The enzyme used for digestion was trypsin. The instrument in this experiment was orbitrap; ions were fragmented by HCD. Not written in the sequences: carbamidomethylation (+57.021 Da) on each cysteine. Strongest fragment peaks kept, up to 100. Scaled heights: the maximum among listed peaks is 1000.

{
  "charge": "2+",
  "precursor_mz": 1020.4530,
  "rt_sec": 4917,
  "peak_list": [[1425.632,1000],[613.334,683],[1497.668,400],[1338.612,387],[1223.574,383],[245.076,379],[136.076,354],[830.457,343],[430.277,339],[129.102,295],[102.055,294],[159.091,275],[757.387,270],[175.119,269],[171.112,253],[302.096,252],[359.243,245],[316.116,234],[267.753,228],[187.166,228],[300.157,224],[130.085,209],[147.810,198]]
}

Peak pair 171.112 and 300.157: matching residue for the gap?
The spacing of 129.045 matches glutamate (E), whose residue mass is 129.043.

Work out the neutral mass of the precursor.
Neutral mass: 2038.891 Da; formula: (m/z − 1.00728) × 2.

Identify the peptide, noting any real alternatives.
* LGEDEASDN[+0.9840]DYSEALALAR | probable

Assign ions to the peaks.
ion	m/z
y1	175.119
y3	359.243
y4	430.277
y8	830.457
y11	1223.574
y12	1338.612
y13	1425.632
b2	171.112
b3	300.157
int(ED)	245.076
int(GED)	302.096
int(DEA)	316.116
immonium E	102.055
immonium Y	136.076

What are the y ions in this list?
y1, y3, y4, y8, y11, y12 and y13.

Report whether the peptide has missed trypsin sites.
No missed sites.

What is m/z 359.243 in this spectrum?
At m/z 359.243 the ion is y3, which denotes the last 3 residues (LAR), charge 1+.